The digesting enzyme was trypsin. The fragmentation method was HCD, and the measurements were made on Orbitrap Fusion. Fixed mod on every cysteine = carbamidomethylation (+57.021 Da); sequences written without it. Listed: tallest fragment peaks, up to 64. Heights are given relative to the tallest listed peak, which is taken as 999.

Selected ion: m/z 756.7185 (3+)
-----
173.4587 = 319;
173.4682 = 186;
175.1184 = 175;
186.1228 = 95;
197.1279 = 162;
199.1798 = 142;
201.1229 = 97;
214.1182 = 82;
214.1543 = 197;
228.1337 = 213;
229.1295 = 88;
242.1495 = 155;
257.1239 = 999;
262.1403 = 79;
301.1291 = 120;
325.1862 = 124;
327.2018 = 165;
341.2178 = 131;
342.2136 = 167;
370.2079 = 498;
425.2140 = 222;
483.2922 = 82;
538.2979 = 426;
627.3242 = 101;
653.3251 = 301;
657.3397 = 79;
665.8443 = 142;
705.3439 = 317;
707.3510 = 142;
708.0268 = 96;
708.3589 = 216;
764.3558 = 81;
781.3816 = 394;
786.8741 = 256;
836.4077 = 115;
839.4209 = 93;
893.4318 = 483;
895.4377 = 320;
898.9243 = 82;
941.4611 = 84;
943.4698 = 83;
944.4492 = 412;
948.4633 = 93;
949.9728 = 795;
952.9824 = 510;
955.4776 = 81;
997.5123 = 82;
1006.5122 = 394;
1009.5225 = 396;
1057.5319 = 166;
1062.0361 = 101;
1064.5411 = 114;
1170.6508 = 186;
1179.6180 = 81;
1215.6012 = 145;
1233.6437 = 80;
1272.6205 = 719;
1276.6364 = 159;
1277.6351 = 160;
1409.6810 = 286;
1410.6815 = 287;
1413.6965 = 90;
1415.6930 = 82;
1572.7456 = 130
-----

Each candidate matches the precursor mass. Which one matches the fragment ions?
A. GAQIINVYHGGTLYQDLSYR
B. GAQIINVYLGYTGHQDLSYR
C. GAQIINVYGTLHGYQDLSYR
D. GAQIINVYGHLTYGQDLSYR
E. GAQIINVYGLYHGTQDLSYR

A (GAQIINVYHGGTLYQDLSYR). For the b and y ions, the match counts are 20 for A, 16 for B, 17 for C, 17 for D and 16 for E.

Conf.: 0.99
Assignments: 175.1184 -> y1, 425.2140 -> y3, 538.2979 -> y4, 653.3251 -> y5, 781.3816 -> y6, 944.4492 -> y7, 1057.5319 -> y8, 1215.6012 -> y10, 1272.6205 -> y11, 1409.6810 -> y12, 705.3439 -> y12^2, 1572.7456 -> y13, 786.8741 -> y13^2, 836.4077 -> y14^2, 893.4318 -> y15^2, 949.9728 -> y16^2, 1006.5122 -> y17^2, 257.1239 -> b3, 370.2079 -> b4, 483.2922 -> b5, 764.3558 -> y6-NH3, 941.4611 -> y16-NH3^2, 997.5123 -> y17-H2O^2, 1062.0361 -> y18-NH3^2, 229.1295 -> a3, 342.2136 -> a4, 186.1228 -> int NV-CO, 201.1229 -> int LS, 214.1182 -> int NV, 214.1543 -> int QI-CO, 228.1337 -> int IN, 242.1495 -> int QI, 301.1291 -> int YH, 327.2018 -> int INV, 341.2178 -> int IIN, 1410.6815 -> y12 13C